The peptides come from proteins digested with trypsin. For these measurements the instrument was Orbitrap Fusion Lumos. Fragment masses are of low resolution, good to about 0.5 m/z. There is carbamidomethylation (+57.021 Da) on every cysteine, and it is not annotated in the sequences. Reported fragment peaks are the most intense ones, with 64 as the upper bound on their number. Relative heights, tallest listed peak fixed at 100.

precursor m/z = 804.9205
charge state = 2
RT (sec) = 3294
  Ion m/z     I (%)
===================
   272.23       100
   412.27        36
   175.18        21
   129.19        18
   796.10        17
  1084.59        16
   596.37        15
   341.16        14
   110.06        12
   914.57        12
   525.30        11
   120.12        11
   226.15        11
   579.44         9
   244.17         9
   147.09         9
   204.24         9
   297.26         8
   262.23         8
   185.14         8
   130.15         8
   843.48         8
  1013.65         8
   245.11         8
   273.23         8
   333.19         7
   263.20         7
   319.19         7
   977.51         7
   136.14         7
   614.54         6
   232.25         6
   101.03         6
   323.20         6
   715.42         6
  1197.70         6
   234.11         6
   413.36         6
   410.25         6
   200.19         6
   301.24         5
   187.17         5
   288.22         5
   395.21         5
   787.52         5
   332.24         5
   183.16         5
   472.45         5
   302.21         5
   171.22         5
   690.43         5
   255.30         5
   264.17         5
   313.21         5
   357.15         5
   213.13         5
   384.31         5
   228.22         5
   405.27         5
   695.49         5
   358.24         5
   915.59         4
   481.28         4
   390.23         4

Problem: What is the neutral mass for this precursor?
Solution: With 1.00728 as the proton mass, (m/z − 1.00728) × 2 = 1607.826 Da.

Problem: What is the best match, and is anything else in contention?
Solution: DPQAIAVAQTINDPR, probability 0.99

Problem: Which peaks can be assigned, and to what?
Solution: 175.18 y1; 272.23 y2; 715.42 y6; 843.48 y7; 914.57 y8; 1013.65 y9; 1084.59 y10; 1197.70 y11; 213.13 b2; 341.16 b3; 412.27 b4; 525.30 b5; 596.37 b6; 695.49 b7; 255.30 y2-NH3; 323.20 b3-H2O; 395.21 b4-NH3; 579.44 b6-NH3; 977.51 b10-H2O; 185.14 a2; 313.21 a3; 384.31 a4; 796.10 precursor-H2O++; 413.36 b4 isotope; 915.59 y8 isotope

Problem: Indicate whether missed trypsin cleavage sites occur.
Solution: Count: 0.

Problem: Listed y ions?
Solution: y1, y2, y6, y7, y8, y9, y10 and y11.

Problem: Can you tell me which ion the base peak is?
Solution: The signal at m/z 272.23 corresponds to y2, namely the last 2 residues (PR), charge 1+.